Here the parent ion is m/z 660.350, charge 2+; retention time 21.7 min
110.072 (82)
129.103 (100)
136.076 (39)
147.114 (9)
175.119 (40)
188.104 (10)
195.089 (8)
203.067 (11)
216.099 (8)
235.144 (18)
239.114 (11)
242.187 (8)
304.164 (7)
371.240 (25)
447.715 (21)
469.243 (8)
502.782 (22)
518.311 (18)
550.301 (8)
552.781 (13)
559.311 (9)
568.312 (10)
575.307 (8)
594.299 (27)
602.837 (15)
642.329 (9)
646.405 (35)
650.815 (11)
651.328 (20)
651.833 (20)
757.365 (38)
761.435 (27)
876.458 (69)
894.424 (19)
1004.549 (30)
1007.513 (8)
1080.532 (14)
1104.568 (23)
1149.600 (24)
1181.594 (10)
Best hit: DSLKDDKFPVR
Confidence in the match: 0.99
Modifications: none
Formula: C58H94N16O19
Calculated monoisotopic mass: 1318.6881 Da
Explained intensity: 36%
Cleavages seen: 9 of 10
Marked peaks:
- 175.119: y1
- 371.240: y3
- 518.311: y4
- 646.405: y5
- 761.435: y6
- 876.458: y7
- 1004.549: y8
- 502.782: y8^2
- 559.311: y9^2
- 602.837: y10^2
- 203.067: b2
- 651.833: prec-17^2

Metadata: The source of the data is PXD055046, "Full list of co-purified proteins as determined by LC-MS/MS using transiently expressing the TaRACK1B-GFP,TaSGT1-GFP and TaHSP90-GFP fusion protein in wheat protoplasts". Taxon: Triticum aestivum. Conditions of this sample: material: protoplasts; genotype: transient expression of TaSGT1-GFP; treatment: bait TaSGT1-GFP; time: 16 h after transfection; extract: immunoprecipitation eluate. Digestion protease: trypsin. For these spectra the fragmentation method was HCD.